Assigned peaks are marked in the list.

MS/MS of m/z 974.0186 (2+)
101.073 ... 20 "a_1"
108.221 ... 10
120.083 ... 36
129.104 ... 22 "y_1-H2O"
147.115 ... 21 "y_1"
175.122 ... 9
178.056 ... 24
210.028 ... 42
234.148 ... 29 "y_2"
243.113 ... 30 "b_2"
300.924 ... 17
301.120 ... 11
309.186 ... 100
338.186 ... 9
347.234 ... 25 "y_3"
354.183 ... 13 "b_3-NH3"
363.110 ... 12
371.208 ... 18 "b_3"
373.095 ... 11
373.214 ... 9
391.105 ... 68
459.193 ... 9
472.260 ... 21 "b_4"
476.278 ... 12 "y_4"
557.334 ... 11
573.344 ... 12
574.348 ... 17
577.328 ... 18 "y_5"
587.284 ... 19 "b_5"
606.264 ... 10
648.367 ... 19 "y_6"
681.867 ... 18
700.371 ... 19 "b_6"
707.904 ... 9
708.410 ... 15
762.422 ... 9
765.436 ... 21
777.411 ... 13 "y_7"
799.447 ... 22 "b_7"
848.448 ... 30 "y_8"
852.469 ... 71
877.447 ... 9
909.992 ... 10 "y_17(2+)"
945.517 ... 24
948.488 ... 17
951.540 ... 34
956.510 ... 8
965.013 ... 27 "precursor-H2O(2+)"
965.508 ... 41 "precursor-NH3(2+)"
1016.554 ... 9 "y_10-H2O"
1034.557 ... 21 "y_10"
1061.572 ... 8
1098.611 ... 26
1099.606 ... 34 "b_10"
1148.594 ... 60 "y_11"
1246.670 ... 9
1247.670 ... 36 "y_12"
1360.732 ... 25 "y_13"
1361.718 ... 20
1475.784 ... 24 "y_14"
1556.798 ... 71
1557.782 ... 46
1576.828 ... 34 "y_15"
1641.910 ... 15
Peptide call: (+57.02)-ANKTDLVNSVAEATELSK
Assignment confidence: 0.85
Formula: C81H139N23O32
Mass error: +13.9 ppm
Taxon: Brochothrix thermosphacta
Order not fixed by the main ion series: S9-V10

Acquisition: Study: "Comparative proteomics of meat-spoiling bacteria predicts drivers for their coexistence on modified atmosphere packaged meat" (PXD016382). Protein cleavage by trypsin. For these measurements the instrument was Q Exactive HF-X and fragmentation was done by HCD.